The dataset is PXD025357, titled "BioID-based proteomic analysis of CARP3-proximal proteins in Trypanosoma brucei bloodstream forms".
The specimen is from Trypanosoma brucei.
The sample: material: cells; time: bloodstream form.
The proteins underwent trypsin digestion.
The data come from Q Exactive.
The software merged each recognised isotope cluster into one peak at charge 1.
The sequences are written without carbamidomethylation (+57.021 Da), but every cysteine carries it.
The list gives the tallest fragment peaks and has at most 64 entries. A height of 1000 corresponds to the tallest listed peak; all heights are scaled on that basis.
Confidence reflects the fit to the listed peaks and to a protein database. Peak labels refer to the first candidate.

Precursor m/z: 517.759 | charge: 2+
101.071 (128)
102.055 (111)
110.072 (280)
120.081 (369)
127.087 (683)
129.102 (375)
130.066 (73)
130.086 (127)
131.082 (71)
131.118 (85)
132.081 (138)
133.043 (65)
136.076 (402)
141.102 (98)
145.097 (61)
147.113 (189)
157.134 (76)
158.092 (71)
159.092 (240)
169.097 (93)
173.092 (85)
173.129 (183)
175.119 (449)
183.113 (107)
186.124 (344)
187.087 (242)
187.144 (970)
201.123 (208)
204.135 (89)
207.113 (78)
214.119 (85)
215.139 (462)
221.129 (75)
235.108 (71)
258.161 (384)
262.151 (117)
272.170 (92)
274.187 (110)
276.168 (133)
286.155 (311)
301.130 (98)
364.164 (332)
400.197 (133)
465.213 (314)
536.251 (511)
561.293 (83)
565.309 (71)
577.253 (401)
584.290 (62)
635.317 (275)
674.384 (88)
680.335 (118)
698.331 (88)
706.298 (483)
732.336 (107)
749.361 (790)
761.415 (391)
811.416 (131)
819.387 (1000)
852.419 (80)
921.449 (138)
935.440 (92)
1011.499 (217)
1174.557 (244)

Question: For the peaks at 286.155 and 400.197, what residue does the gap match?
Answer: Difference 114.042, in line with asparagine (N) (residue mass 114.043).

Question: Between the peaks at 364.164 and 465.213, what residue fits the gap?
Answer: Gap of 101.049 observed, consistent with residue mass 101.048 for threonine (T).

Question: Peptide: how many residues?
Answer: The peptide is 9 residues long.

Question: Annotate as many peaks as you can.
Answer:
y1-H2O 129.10
y1-NH3 130.09
imm(C(cam)) 133.04
y1 147.11
imm(W) 159.09
y2-H2O 186.12
y2 204.14
a2 258.16
b2 286.16
y3 364.16
b3 400.20
y4 465.21
y5 536.25
y6 635.32
y7-NH3 732.34
y7 749.36
y8 935.44

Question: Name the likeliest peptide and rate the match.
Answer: VWNVATCGK (confidence 99%)

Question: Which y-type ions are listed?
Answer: y1, y2, y3, y4, y5, y6, y7 and y8.

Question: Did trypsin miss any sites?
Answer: None present.

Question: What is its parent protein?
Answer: Uncharacterized protein (Tb07.26A24.470, Q57X86), residues 482 to 490.